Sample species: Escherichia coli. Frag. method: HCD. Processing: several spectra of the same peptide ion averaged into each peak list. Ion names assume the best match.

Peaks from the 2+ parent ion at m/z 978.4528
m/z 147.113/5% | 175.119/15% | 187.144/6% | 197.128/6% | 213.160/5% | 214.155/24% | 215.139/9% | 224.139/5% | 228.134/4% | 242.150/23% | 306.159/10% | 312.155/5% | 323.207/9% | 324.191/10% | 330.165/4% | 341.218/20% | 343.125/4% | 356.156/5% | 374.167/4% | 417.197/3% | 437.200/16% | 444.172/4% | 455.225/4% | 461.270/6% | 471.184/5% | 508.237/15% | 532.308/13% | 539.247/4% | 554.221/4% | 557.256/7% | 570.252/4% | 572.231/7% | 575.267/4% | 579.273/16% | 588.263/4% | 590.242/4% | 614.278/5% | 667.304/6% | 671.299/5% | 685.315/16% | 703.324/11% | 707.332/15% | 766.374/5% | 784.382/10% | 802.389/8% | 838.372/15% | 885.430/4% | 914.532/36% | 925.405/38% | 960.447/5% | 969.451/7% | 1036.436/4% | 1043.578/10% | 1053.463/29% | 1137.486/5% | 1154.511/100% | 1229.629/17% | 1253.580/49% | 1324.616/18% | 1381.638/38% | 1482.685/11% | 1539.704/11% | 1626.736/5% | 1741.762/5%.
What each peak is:
y1: 175.119
a2: 187.144
b2-H2O: 197.128
b2: 215.139
GAV internal: 228.134
y2: 306.159
b3-H2O: 312.155
b3: 330.165
b4: 417.197
y3: 437.200
y4: 508.237
b6-H2O: 557.256
b6: 575.267
y5: 579.273
b7-H2O: 614.278
b8-H2O: 685.315
b8: 703.324
y6: 707.332
b9-H2O: 784.382
b9: 802.389
y7: 838.372
b10-H2O: 885.430
y8: 925.405
prec-H2O(2+): 969.451
y9-NH3: 1036.436
y9: 1053.463
y10-NH3: 1137.486
y10: 1154.511
y11: 1253.580
y12: 1324.616
y13: 1381.638
y14: 1482.685
y15: 1539.704
y16: 1626.736
y17: 1741.762
Top hit: LTDSGTGAVTQSMQAAMMR
Certainty: almost certain
Molecular formula: C77H134N24O29S3 | Theoretical neutral mass: 1954.8911 Da